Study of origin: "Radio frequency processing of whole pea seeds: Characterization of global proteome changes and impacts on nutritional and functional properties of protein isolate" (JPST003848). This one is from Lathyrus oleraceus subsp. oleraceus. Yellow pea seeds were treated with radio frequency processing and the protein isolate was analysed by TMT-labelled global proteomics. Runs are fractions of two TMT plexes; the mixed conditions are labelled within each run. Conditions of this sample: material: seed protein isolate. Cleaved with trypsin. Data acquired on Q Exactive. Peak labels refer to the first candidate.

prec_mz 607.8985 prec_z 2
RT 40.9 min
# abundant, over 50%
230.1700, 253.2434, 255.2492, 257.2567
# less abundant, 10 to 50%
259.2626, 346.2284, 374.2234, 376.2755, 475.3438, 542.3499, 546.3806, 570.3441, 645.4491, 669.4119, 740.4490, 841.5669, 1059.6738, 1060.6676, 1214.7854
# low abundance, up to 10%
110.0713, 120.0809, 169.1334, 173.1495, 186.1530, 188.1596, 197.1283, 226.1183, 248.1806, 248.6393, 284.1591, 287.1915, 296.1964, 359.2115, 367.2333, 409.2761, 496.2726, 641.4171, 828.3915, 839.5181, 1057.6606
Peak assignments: y1 +K(tmt) = 376.2755, y2 +V = 475.3438, y3 +A = 546.3806, y4 +V = 645.4491, y6 +PV = 841.5669, b1 +(tmt)-G = 287.1915, b2 +S = 374.2234, b4 +PV = 570.3441, b5 +V = 669.4119, b6 +A = 740.4490, b7 +V = 839.5181, a2 = 346.2284, a4 = 542.3499, a5 = 641.4171, prec = 1214.7854, int(SPV) = 284.1591, int(PVV) = 296.1964, int(PVVA) = 367.2333, cleaved tag = 230.1700
Peptide candidates:
#1 (tmt)-GSPVVAVK(tmt) (confident)
Modified residues: a TMT 6/10/11-plex tag on the N-terminus and a TMT 6/10/11-plex tag on K8
Chemical formula: C50[13C]8H101N11[15N]2O14
Monoisotopic mass: 1213.7800 Da
Mass error: +2.0 ppm
Intensity explained: 45%
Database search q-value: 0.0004
From protein: Selenium-binding protein 2 (KIW84_052951, A0A9D5AFY2)
Order not fixed by the main ion series: P3-V4